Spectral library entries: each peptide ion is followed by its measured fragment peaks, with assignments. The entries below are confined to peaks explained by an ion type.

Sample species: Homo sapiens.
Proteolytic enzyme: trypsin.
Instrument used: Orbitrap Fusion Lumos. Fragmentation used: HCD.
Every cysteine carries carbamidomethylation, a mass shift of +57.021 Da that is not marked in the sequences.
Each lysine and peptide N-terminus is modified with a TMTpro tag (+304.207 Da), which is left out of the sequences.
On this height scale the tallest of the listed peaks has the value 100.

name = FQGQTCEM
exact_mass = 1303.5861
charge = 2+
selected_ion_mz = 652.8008
mz         I(rel)     Ion
150.058    20.6       y1
186.087    15.1       int. QG
234.091    6.2        int. TC-28
261.090    50.4       y2-18
262.086    44.3       int. TC
279.101    5.8        y2
290.080    39.2       int. CE
305.215    8.2        whole tag
391.128    10.7       int. TCE
421.121    12.1       y3-18
424.289    12.6       a1
439.132    12.7       y3
452.283    92.1       b1
552.347    8.3        a2
580.342    100.0      b2
620.337    7.1        b3-17
637.363    60.6       b3
737.427    31.4       a4
765.422    93.7       b4
838.474    11.3       a5
848.459    22.8       b5-18
849.449    7.1        b5-17
866.469    39.9       b5
998.505    11.7       a6
1026.499   10.4       b6
1155.542   5.1        b7
Estimated confidence: 0.99

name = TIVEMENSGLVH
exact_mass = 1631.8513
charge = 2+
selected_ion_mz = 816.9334
mz         I(rel)     Ion
110.071    24.9       imm(H)
156.077    100.0      y1
184.072    2.4        int. NS-18
202.082    3.0        int. NS
237.135    4.9        y2-18
255.145    28.5       y2
259.104    2.7        int. NSG
261.091    3.8        int. EM
305.215    5.0        whole tag
368.229    2.7        y3
375.134    3.1        int. MEN
406.263    12.9       b1
425.251    5.7        y4
491.352    2.6        a2
501.337    2.6        b2-18
512.283    4.7        y5
519.347    18.2       b2
618.415    30.3       b3
626.326    4.1        y6
719.463    2.8        a4
747.458    53.0       b4
755.369    2.3        y7
807.928    2.8        parent-18(2+)
850.503    2.2        a5
860.488    2.5        b5-18
878.498    27.2       b5
886.410    3.1        y8
979.544    3.8        a6
989.531    2.4        b6-18
1007.541   31.0       b6
1015.451   2.9        y9
1114.519   2.3        y10
1121.583   11.6       b7
1190.603   2.6        b8-18
1208.615   8.8        b8
1247.627   8.8        b9-18
1265.637   34.5       b9
1350.724   9.6        a10
1361.694   4.5        b10-17
1378.720   25.3       b10
1460.753   2.3        b11-17
Estimated confidence: 0.99